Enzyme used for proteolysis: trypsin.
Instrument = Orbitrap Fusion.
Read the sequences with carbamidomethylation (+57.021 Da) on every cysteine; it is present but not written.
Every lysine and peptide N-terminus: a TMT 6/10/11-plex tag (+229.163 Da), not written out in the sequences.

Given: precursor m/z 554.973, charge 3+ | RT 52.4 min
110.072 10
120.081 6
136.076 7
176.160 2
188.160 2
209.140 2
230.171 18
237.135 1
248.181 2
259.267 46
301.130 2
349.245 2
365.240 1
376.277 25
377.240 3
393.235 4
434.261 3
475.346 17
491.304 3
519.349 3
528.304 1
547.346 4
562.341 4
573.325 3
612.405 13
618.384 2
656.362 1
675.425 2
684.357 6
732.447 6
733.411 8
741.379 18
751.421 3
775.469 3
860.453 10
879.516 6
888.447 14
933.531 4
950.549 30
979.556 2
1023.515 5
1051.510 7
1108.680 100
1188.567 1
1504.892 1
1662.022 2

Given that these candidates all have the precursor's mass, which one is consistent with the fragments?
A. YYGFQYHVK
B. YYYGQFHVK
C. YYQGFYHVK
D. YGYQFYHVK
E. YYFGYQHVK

(C)

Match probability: 99%
Identified fragments: y1 376.28, y2 475.35, y3 612.41, y4 775.47, y6 979.56, b1 393.24, b3 684.36, b4 741.38, b5 888.45, b6 1051.51, b7 1188.57, a1 365.24, a2 528.30, a3 656.36, a5 860.45, a6 1023.52, immonium H 110.07, immonium F 120.08, immonium Y 136.08, cleaved tag 230.17